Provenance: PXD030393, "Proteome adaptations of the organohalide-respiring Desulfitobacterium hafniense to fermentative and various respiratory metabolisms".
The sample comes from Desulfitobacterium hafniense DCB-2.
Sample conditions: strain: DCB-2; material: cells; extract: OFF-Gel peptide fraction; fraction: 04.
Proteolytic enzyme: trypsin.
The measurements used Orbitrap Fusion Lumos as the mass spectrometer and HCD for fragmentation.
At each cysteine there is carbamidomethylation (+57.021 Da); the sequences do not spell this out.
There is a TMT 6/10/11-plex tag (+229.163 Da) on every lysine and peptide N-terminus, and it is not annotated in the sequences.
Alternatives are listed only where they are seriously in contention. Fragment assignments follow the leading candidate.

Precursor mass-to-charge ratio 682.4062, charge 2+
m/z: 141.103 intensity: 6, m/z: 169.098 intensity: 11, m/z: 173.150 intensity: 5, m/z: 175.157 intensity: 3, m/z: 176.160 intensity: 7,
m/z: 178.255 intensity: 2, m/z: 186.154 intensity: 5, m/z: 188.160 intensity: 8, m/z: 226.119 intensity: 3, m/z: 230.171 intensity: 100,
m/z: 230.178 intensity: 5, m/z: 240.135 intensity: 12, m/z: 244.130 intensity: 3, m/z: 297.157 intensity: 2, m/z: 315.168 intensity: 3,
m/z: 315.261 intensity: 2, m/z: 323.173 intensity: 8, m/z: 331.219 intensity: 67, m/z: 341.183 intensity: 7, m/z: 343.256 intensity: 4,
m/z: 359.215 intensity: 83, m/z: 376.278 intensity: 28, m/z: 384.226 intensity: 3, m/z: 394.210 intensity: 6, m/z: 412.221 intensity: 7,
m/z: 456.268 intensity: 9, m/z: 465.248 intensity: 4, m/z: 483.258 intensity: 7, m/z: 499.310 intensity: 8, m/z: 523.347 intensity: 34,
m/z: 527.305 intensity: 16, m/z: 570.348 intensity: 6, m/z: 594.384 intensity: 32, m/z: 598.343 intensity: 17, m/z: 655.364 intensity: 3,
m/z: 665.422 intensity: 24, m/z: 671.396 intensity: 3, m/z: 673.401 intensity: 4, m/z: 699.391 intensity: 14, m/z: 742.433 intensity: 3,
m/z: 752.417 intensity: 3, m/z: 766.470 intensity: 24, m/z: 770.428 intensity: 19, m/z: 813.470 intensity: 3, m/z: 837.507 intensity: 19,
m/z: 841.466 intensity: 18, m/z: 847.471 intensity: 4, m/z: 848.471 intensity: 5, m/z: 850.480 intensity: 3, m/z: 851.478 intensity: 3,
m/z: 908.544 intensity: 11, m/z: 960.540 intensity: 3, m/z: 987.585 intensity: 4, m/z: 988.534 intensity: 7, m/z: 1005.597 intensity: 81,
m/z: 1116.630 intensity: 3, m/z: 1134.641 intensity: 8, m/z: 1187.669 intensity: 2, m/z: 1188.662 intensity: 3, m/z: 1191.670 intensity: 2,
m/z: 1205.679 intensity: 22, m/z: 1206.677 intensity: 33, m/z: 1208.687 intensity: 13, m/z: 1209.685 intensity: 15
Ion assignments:
| m/z | ion |
|---|---|
| 141.103 | int. PA-CO |
| 169.098 | int. PA |
| 226.119 | int. AAT-H2O |
| 230.171 | whole tag |
| 240.135 | int. PAA |
| 244.130 | int. AAT |
| 315.168 | int. AATA |
| 331.219 | a1 |
| 341.183 | int. PAAT |
| 359.215 | b1 |
| 376.278 | y1 |
| 412.221 | int. PAATA |
| 456.268 | b2 |
| 483.258 | int. PAATAA |
| 499.310 | a3 |
| 523.347 | y2 |
| 527.305 | b3 |
| 570.348 | a4 |
| 594.384 | y3 |
| 598.343 | b4 |
| 665.422 | y4 |
| 671.396 | a5 |
| 673.401 | precursor-H2O^2+ |
| 699.391 | b5 |
| 742.433 | a6 |
| 752.417 | b6-H2O |
| 766.470 | y5 |
| 770.428 | b6 |
| 813.470 | a7 |
| 837.507 | y6 |
| 841.466 | b7 |
| 908.544 | y7 |
| 960.540 | a8 |
| 987.585 | y8-H2O |
| 988.534 | b8 |
| 1005.597 | y8 |
Leading candidate: EPAATAAFK
Estimated confidence: 99%
Molecular formula: C57[13C]8H104N12[15N]2O17
Precursor error: +4.8 ppm
Protein match: Extracellular ligand-binding receptor (Dhaf_4926, B8G0I4)
Position in protein: 40-48
Precursor neutral mass: 1362.798 Da
Stretches of unproven order: none